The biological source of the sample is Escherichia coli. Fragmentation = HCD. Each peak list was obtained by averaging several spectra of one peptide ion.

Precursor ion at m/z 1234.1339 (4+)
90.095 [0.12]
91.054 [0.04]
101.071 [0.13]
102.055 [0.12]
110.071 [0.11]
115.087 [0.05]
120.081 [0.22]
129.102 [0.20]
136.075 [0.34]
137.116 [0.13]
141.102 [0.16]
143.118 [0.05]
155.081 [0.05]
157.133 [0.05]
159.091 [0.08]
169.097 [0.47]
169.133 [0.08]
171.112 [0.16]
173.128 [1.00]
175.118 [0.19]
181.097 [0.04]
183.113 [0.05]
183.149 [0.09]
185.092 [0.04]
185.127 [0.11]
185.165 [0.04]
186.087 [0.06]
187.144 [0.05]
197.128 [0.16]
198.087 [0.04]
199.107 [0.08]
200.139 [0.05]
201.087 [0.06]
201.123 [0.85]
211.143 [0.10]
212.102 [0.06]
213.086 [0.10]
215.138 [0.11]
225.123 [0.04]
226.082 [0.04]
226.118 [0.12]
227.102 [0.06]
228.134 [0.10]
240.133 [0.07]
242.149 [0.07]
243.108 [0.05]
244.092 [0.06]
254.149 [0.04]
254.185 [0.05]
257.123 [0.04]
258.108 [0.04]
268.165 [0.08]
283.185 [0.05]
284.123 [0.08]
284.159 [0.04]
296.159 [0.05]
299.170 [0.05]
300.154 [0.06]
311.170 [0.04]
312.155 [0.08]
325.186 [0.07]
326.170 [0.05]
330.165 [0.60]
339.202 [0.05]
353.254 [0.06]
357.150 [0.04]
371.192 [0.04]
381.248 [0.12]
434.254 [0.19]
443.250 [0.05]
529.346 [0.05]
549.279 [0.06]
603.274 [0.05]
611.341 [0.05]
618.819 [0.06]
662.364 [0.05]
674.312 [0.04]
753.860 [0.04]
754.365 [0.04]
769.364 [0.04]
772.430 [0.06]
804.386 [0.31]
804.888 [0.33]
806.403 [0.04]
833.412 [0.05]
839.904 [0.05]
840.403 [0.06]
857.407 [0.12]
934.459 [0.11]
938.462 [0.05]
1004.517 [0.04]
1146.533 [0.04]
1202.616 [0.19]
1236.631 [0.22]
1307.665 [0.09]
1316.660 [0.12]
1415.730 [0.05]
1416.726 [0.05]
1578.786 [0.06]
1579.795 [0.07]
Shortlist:
* SLELPAIVGTGSVTSQVKNDDYLILDAVNN[+0.9840]QVYVNPTNEVIDKMR (less likely)
* SLELPAIVGTGSVTSQVKN[+0.9840]DDYLILDAVNNQVYVNPTNEVIDKMR (less likely)
* SLELPAIVGTGSVTSQVKNDDYLILDAVN[+0.9840]NQVYVNPTNEVIDKMR (less likely)
Same sequence; the site is what is uncertain.
Protein: Phosphoenolpyruvate-protein phosphotransferase (ptsI, P08839); Location: 196-240
Peak assignments, taking the likeliest candidate:
101.071: Imm-Q
102.055: Imm-E
136.075: Imm-Y
173.128: a2
175.118: y1
183.113: b2-H2O
201.123: b2
300.154: int(LDA)
311.170: int(VNP)
312.155: b3-H2O
330.165: b3
381.248: int(PAIV)
434.254: y3
443.250: b4
549.279: y4
611.341: b6
662.364: y5
1004.517: y8
1202.616: y10
1316.660: y11
1415.730: y12
1416.726: y12 isotope
1578.786: y13
1579.795: y13 isotope